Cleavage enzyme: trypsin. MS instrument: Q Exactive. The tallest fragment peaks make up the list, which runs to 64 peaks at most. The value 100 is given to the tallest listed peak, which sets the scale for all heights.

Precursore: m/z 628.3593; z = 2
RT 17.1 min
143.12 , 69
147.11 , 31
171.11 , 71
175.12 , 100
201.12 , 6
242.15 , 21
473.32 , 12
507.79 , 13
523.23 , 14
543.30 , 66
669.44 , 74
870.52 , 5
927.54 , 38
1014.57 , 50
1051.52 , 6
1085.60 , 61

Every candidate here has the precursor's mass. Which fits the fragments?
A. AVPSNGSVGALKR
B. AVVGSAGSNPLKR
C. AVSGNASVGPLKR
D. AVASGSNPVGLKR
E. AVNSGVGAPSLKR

Option D: AVASGSNPVGLKR. b and y ion matches: 4 for A, 4 for B, 5 for C, 11 for D and 4 for E.

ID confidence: 99%
Peak identities: 143.12 = a2; 171.11 = b2; 175.12 = y1; 242.15 = b3; 473.32 = y4; 507.79 = y10^2; 543.30 = y11^2; 669.44 = y6; 870.52 = y8; 927.54 = y9; 1014.57 = y10; 1085.60 = y11